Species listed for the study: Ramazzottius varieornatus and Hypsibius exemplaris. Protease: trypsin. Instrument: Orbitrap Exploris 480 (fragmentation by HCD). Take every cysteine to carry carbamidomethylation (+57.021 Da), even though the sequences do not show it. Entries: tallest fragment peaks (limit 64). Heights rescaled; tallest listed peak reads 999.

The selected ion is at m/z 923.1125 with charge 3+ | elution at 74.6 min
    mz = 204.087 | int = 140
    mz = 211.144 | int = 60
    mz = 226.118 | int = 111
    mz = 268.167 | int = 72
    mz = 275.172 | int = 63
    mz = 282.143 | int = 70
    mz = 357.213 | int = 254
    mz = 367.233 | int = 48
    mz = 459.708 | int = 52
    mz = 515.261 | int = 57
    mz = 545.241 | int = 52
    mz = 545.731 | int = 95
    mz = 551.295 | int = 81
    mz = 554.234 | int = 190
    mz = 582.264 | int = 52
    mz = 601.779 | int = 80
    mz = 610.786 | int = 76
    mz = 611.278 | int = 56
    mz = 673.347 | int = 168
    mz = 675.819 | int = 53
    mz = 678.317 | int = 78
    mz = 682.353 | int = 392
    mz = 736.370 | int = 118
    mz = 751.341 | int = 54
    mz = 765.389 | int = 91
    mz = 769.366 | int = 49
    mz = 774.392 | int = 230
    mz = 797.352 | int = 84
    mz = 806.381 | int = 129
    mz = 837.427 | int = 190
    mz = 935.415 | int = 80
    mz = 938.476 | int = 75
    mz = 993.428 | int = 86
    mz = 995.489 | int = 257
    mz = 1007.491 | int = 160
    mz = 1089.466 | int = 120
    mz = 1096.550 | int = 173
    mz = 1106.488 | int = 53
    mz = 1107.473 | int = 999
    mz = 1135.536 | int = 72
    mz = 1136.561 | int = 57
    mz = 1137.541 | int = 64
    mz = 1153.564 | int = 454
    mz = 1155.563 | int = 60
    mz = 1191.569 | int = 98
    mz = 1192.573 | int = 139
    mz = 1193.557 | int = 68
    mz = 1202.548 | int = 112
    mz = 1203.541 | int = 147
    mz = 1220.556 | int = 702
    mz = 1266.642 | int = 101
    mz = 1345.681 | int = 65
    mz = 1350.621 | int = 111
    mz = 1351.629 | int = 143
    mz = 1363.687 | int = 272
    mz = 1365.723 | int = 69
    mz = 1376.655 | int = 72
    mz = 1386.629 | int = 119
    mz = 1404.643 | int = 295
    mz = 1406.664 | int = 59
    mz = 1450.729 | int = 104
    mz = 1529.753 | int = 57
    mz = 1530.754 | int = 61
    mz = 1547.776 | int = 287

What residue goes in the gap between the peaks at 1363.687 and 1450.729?
Difference 87.042, in line with serine (S) (residue mass 87.032).

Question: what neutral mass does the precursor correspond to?
With 1.00728 as the proton mass, (m/z − 1.00728) × 3 = 2766.316 Da.

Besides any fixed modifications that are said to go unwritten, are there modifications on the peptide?
No modification to report.

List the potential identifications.
QRETYQEGDLPSPLGTGTTGQGHPQL
Chance of being right: 0.99

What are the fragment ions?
{"211.144": "internal LP", "226.118": "internal PQ", "268.167": "internal PLG", "282.143": "internal PSP", "357.213": "y3", "459.708": "b7-NH3(2+)", "515.261": "b4", "545.241": "b9-H2O(2+)", "545.731": "b9-NH3(2+)", "551.295": "y5", "554.234": "b9(2+)", "601.779": "b10-H2O(2+)", "610.786": "b10(2+)", "673.347": "y14-H2O(2+)", "678.317": "b5", "682.353": "y14(2+)", "736.370": "y7", "751.341": "b13(2+)", "765.389": "y16-H2O(2+)", "774.392": "y16(2+)", "806.381": "b6", "837.427": "y8", "935.415": "b7", "938.476": "y9", "995.489": "y10", "1007.491": "b19-H2O(2+)", "1089.466": "b9-H2O", "1096.550": "y11", "1107.473": "b9", "1135.536": "y12-H2O", "1137.541": "b22(2+)", "1153.564": "y12", "1202.548": "b10-H2O", "1203.541": "b10-NH3", "1220.556": "b10", "1266.642": "y13", "1345.681": "y14-H2O", "1363.687": "y14", "1386.629": "b12-H2O", "1404.643": "b12", "1450.729": "y15", "1529.753": "y16-H2O", "1530.754": "y16-NH3", "1547.776": "y16"}

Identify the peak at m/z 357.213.
The m/z 357.213 peak is y3, meaning the last 3 residues (PQL), charge 1+.

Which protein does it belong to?
Uncharacterized protein (RvY_09297-1, A0A1D1VDG0, Ramazzottius varieornatus), residues 156 to 181.

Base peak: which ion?
m/z 1107.473 is identified as b9, representing the first 9 residues (QRETYQEGD), charge 1+.

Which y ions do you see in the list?
y3, y5, y7, y8, y9, y10, y11, y12, y13, y14, y15 and y16.